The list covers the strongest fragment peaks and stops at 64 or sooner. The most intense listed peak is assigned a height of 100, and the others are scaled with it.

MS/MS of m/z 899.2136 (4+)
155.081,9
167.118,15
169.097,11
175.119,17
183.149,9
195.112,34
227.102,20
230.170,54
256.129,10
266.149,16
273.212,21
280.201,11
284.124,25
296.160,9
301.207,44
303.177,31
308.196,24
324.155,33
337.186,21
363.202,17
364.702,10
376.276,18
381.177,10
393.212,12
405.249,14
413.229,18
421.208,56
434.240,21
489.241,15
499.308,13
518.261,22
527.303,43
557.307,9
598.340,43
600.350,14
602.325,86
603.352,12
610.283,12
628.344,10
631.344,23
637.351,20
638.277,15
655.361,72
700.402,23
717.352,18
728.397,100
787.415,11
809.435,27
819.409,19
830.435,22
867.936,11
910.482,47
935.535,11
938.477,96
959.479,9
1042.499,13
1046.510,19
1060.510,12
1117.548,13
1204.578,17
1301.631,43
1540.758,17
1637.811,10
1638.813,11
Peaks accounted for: 175.119 -> y(1), 303.177 -> y(2), 489.241 -> y(4), 602.325 -> y(5), 717.352 -> y(6), 830.435 -> y(7), 959.479 -> y(8), 1046.510 -> y(9), 1117.548 -> y(10), 1204.578 -> y(11), 1301.631 -> y(12), 1540.758 -> y(15), 1637.811 -> y(16), 819.409 -> y(16)²⁺, 867.936 -> y(17)²⁺, 301.207 -> b(1), 527.303 -> b(3), 598.340 -> b(4), 655.361 -> b(5), 809.435 -> b(7), 938.477 -> b(8), 1638.813 -> y(33)-NH3²⁺, 637.351 -> b(5)-H2O, 273.212 -> a(1), 499.308 -> a(3), 910.482 -> a(8), 155.081 -> internal GP, 167.118 -> internal PP-CO, 169.097 -> internal PA, 195.112 -> internal PP, 227.102 -> internal PE, 256.129 -> internal APS, 266.149 -> internal PPA, 284.124 -> internal PGE, 308.196 -> internal PPL, 324.155 -> internal EPP, 337.186 -> internal PPAA, 363.202 -> internal PPPA, 381.177 -> internal PGEP, 405.249 -> internal PPLP, 421.208 -> internal EPPP, 434.240 -> internal PPPAA, 518.261 -> internal PPPEP, 557.307 -> internal PPPPPA, 631.344 -> internal PPEPPL, 230.170 -> intact tag
Likeliest peptide: [TMT6plex]-APEAGPGEPPPEPPLPPPPPAAPSASELDLGEQR, 99%
Modified residues: a TMT 6/10/11-plex tag on the N-terminus
Formula: C158[13C]4H250N39[15N]O52
Mass error: +0.0 ppm
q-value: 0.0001
Order not shown by the fragments: P2-E3, P6-G7, P9-P17, P20-A22, G31-E32

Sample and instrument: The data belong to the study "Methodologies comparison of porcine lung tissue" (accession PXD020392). Origin (species): Sus scrofa domesticus. The sample: material: lung tissue; tmt mix: control and hydrogen sulfide inhalation lung samples; fraction: fraction 4. The protease used was trypsin. How were the spectra acquired? On Orbitrap Fusion Lumos, using HCD.